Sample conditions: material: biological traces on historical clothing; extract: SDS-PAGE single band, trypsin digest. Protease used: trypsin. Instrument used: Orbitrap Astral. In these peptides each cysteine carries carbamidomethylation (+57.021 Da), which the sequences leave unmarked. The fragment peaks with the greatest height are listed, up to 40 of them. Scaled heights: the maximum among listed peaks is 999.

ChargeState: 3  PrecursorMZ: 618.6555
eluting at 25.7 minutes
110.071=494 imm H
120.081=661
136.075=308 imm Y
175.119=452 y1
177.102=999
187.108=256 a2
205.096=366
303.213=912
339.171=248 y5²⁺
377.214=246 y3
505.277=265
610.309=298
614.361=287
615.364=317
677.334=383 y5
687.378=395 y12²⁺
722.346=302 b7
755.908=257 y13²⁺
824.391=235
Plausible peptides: {"DVEHGLAITLQHYTTR": "strong"}
Modified residues: none
Elemental formula: C81H128N24O26
Theoretical neutral mass: 1852.9432 Da
Error: +0.8 ppm
Explained intensity: 43%
Bond coverage: 6 of 15
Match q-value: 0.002
Order not fixed by the main ion series: D1-E3, G5-A7, I8-Q11, H12-Y13